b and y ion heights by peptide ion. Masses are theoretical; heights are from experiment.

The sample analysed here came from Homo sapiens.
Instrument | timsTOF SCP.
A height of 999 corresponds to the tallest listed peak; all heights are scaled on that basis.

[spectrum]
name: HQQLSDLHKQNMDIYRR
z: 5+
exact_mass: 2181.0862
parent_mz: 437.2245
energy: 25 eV
- 266.125|372 "b2"
- 304.187|999 "y4 2+"
- 394.183|311 "b3"
- 427.221|189 "y6 2+"
- 484.243|396 "y7 2+"
- 507.267|341 "b4"
- 544.286|347 "b9 2+"
- 548.272|463 "y8 2+"
- 594.299|372 "b5"
- 607.367|402 "y4"
- 612.319|451 "y9 2+"
- 680.849|122 "y10 2+"
- 722.394|262 "y5"
- 822.410|158 "b7"
- 853.435|317 "y6"

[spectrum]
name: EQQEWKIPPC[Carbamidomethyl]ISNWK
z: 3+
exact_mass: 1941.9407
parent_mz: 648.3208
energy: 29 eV
- 258.108|304 "b2"
- 333.192|183 "y2"
- 415.196|507 "b6 2+"
- 447.235|264 "y3"
- 452.721|380 "y7 2+"
- 501.247|999 "y8 2+"
- 515.210|441 "b4"
- 520.264|274 "b8 2+"
- 534.267|259 "y4"
- 621.837|360 "y10 2+"
- 647.351|91 "y5"
- 701.289|142 "b5"
- 714.876|330 "y11 2+"
- 807.382|249 "y6"
- 829.384|345 "b6"
- 904.435|289 "y7"
- 942.468|284 "b7"
- 1001.487|264 "y8"

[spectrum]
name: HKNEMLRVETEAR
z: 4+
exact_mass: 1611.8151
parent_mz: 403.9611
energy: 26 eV
- 246.156|999 "y2"
- 255.127|569 "b4 2+"
- 266.161|374 "b2"
- 375.199|585 "y3"
- 380.204|325 "b3"
- 430.733|552 "y7 2+"
- 455.240|430 "b7 2+"
- 476.246|406 "y4"
- 487.275|544 "y8 2+"
- 509.247|398 "b4"
- 552.795|439 "y9 2+"
- 569.295|569 "b9 2+"
- 605.289|349 "y5"
- 617.316|341 "y10 2+"
- 704.357|89 "y6"
- 753.371|674 "b6"
- 909.472|528 "b7"
- 1137.583|73 "b9"

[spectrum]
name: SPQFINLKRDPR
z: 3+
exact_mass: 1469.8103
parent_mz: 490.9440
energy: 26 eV
- 272.172|999 "y2"
- 313.151|156 "b3"
- 336.201|140 "y5 2+"
- 387.199|180 "y3"
- 449.764|371 "y7 2+"
- 460.219|320 "b4"
- 506.307|144 "y8 2+"
- 573.303|137 "b5"
- 579.841|211 "y9 2+"
- 600.330|215 "b10 2+"
- 643.870|160 "y10 2+"
- 648.857|269 "b11 2+"
- 692.396|250 "y11 2+"
- 1011.606|152 "y8"

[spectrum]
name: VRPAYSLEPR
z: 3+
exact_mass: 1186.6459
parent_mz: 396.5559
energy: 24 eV
- 256.177|228 "b2"
- 272.172|999 "y2"
- 353.230|514 "b3"
- 401.214|507 "y3"
- 424.267|830 "b4"
- 514.298|448 "y4"
- 544.796|375 "y9 2+"
- 587.330|478 "b5"
- 601.330|771 "y5"
- 674.362|573 "b6"
- 764.394|507 "y6"
- 787.446|551 "b7"

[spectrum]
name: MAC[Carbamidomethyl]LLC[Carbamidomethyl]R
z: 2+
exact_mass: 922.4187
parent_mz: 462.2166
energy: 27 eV
- 335.150|235 "y2"
- 363.116|177 "b3"
- 448.234|999 "y3"
- 476.200|162 "b4"
- 561.318|212 "y4"
- 721.348|463 "y5"
- 792.385|540 "y6"

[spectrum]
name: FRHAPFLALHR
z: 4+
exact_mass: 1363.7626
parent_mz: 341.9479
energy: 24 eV
- 304.177|687 "b2"
- 425.262|999 "y3"
- 512.273|687 "b4"
- 531.304|343 "y9 2+"
- 609.383|453 "y5"
- 756.394|796 "b6"
- 756.452|734 "y6"

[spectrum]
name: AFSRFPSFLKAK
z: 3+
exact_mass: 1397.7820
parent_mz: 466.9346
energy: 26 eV
- 218.150|537 "y2"
- 346.245|85 "y3"
- 459.329|999 "y4"
- 462.246|320 "b4"
- 547.329|811 "y9 2+"
- 590.846|659 "y10 2+"
- 591.327|283 "b10 2+"
- 606.397|613 "y5"
- 609.314|434 "b5"
- 664.380|330 "y11 2+"
- 693.429|471 "y6"
- 790.482|189 "y7"
- 793.399|198 "b7"
- 937.551|85 "y8"

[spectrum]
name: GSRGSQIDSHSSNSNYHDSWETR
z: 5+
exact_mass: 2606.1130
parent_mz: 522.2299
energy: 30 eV
- 223.111|444 "b5 2+"
- 276.167|477 "y2"
- 301.162|229 "b3"
- 405.209|313 "y3"
- 445.215|405 "b5"
- 465.707|398 "y7 2+"
- 547.239|470 "y8 2+"
- 573.274|999 "b6"
- 591.289|431 "y4"
- 678.321|783 "y5"
- 686.358|183 "b7"
- 791.829|144 "y13 2+"
- 793.348|268 "y6"
- 801.385|281 "b8"
- 930.406|170 "y7"
- 1294.545|170 "y10"

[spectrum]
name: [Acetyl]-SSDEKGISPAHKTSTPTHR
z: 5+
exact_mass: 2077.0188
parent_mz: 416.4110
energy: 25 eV
- 312.178|999 "y2"
- 332.109|612 "b3"
- 413.226|430 "y3"
- 510.278|408 "y4"
- 646.268|107 "b6"
- 660.344|827 "y12 2+"
- 698.358|451 "y6"
- 799.406|419 "y7"
- 927.501|204 "y8"